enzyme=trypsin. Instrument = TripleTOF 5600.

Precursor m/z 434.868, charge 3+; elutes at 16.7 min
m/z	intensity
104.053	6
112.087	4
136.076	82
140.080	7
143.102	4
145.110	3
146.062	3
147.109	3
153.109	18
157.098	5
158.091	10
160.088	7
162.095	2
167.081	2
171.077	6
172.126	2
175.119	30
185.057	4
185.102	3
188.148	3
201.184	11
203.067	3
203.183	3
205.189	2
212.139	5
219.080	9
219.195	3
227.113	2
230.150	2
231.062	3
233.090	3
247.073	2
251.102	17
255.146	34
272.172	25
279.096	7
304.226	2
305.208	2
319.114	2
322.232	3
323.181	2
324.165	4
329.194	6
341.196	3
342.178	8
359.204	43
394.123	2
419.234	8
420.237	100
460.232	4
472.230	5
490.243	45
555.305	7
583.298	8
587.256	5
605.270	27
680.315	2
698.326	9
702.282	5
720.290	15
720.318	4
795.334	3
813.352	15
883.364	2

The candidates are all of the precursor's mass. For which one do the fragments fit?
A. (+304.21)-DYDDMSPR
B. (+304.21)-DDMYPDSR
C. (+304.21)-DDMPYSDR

Choice A ((+304.21)-DYDDMSPR). Number of matched b and y ions: 11 for A, 3 for B and 3 for C.

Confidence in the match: near certain
Assigned peaks:
| m/z | ion |
|---|---|
| 420.237 | b1 |
| 136.076 | Y immonium |
| 490.243 | y4 |
| 359.204 | y3 |
| 255.146 | y2-NH3 |
| 175.119 | y1 |
| 605.270 | y5 |
| 272.172 | y2 |
| 251.102 | YD-CO internal |
| 813.352 | b4 |
| 720.290 | y6 |
| 158.091 | y1-NH3 |
| 698.326 | b3 |
| 219.080 | MS internal |
| 583.298 | b2 |
| 342.178 | y3-NH3 |
| 555.305 | a2 |
| 279.096 | YD internal |
| 104.053 | M immonium |
| 472.230 | y4-H2O |
| 587.256 | y5-H2O |
| 702.282 | y6-H2O |
| 112.087 | R-NH3 immonium |
| 203.067 | DD-CO internal |
| 341.196 | y3-H2O |
| 231.062 | DD internal |
| 795.334 | b4-H2O |
| 247.073 | DM internal |
| 394.123 | YDD internal |
| 883.364 | y7 |
| 680.315 | b3-H2O |